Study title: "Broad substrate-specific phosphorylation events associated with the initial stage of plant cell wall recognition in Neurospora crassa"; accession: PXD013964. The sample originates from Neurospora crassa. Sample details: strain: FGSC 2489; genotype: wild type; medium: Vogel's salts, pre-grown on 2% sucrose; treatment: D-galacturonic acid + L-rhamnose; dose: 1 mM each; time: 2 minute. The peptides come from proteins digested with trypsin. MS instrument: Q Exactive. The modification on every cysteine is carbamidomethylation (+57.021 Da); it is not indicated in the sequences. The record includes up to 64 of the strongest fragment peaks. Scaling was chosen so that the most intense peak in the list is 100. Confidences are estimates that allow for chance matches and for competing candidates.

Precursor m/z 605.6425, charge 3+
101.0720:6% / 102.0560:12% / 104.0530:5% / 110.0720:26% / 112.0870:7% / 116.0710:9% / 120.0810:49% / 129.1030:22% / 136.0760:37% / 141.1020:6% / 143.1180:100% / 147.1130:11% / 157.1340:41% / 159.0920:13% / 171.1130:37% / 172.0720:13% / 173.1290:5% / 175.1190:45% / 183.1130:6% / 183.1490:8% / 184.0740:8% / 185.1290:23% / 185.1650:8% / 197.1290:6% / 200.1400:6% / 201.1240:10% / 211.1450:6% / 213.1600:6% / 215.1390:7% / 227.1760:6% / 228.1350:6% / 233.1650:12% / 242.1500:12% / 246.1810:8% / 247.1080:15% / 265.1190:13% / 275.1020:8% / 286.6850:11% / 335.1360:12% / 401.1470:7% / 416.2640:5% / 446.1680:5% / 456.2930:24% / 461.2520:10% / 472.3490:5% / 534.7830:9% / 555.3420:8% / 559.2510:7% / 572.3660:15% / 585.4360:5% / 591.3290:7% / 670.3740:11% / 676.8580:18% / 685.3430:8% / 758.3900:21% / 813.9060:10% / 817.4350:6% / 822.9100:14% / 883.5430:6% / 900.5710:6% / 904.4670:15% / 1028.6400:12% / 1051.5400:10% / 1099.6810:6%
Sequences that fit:
1) AVEYGNLFSFDQIRR (confidence 99%)
Modified residues: none; Precursor error: -3.0 ppm; Intensity explained: 56%; Bonds covered: 8 of 14; Neutral mass: 1813.906 Da
Labelled peaks: 175.1190 (y1), 572.3660 (y4), 286.6850 (y4^2+), 461.2520 (y7^2+), 534.7830 (y8^2+), 591.3290 (y9^2+), 676.8580 (y11^2+), 758.3900 (y12^2+), 822.9100 (y13^2+), 171.1130 (b2), 555.3420 (y4-17), 817.4350 (y6-17), 904.4670 (y7-17), 1051.5400 (y8-17), 813.9060 (y13-18^2+), 143.1180 (a2), 172.0720 (int. GN), 200.1400 (int. NL-28), 228.1350 (int. NL), 242.1500 (int. QI), 335.1360 (int. YGN), 101.0720 (imm Q), 102.0560 (imm E), 112.0870 (imm R-17), 120.0810 (imm F), 136.0760 (imm Y)